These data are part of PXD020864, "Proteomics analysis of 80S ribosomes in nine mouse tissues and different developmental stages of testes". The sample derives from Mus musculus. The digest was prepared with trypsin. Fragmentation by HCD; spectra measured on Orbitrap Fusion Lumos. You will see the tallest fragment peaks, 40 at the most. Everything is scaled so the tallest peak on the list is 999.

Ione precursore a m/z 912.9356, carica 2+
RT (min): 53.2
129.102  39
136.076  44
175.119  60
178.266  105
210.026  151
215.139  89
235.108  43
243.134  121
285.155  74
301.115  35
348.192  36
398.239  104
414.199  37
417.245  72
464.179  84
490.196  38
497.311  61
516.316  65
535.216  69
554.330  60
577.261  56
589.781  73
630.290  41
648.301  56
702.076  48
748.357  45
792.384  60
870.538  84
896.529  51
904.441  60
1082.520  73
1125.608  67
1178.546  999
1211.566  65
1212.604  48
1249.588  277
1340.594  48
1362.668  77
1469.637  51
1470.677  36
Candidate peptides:
1. EIIEEEEEINYMKR - fairly high, 90%
Theoretical neutral mass: 1823.8611 Da
Intensity explained: 16%
Taxon: Mus musculus
Stretches of unproven order: E1-I2, E7-K13
Annotation: 175.119 [y1 +R], 1082.520 [y8], 1211.566 [y9 +E], 1340.594 [y10 +E], 1469.637 [y11 +E], 243.134 [b2 +EI], 215.139 [a2], 904.441 [p-NH3++], 136.076 [Imm-Y]